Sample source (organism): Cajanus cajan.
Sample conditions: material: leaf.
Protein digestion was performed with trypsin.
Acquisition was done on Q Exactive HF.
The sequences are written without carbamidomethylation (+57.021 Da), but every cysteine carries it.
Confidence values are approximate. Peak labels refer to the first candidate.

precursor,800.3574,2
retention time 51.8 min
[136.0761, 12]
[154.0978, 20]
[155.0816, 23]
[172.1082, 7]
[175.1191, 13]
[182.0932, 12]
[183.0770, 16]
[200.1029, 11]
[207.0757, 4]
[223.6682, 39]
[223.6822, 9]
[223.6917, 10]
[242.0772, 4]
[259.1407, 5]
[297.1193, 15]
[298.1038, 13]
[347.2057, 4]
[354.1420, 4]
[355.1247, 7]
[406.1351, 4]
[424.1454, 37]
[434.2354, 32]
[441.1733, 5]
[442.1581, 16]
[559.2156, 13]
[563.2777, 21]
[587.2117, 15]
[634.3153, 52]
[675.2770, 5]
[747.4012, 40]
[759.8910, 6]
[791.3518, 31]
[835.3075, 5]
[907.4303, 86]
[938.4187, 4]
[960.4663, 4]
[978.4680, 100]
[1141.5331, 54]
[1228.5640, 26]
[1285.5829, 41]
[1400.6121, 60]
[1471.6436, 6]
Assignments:
mz,ion
175.1191,y1 +R
347.2057,y3 +AT
434.2354,y4 +S
563.2777,y5 +E
634.3153,y6 +A
747.4012,y7 +I
907.4303,y8 +C
978.4680,y9 +A
1141.5331,y10 +Y
1228.5640,y11 +S
1285.5829,y12 +G
1400.6121,y13 +D
1471.6436,y14 +A
200.1029,b2 +QA
259.1407,y2-NH3
182.0932,b2-H2O
183.0770,b2-NH3
297.1193,b3-H2O
298.1038,b3-NH3
354.1420,b4-H2O
355.1247,b4-NH3
441.1733,b5-H2O
442.1581,b5-NH3
675.2770,b7-H2O
835.3075,b8-H2O
172.1082,a2
791.3518,precursor-H2O^2
136.0761,imm(Y)
Call: QADGSYACIAESATR
Assignment confidence: near certain
Not ruled out: nothing close
PTMs: only the fixed ones
Formula: C64H102N20O26S
Calculated mass: 1598.6995 Da
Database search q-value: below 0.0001
Protein match: DUF1995 domain-containing protein (KK1_000066, A0A151SGE8)
Measured neutral mass: 1598.700 Da
Order not fixed by the main ion series: A13-T14